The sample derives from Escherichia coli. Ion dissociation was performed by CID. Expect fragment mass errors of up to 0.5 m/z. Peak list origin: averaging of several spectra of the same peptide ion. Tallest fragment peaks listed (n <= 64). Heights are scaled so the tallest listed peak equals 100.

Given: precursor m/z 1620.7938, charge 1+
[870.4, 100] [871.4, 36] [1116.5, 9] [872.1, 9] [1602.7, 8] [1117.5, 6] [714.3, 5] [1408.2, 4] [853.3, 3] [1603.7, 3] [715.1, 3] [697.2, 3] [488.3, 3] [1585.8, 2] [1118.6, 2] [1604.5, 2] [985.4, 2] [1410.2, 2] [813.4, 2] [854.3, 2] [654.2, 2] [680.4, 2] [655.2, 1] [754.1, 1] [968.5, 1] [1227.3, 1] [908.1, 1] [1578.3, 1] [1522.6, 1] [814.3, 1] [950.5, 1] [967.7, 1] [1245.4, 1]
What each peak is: 714.3 y(6), 870.4 y(8) +GV, 1116.5 y(10) +MD, 1602.7 precursor-H2O, 871.4 y(8) 13C, 1117.5 y(10) 13C
Peptide: VLYEMDGVPEELAR
How sure: 0.99
Also possible: n/a
PTMs: none; Formula: C71H113N17O24S; Explained intensity: 73%; Protein's organism: Escherichia coli; Order not shown by the fragments: V1-E4, M5-D6, G7-V8, P9-R14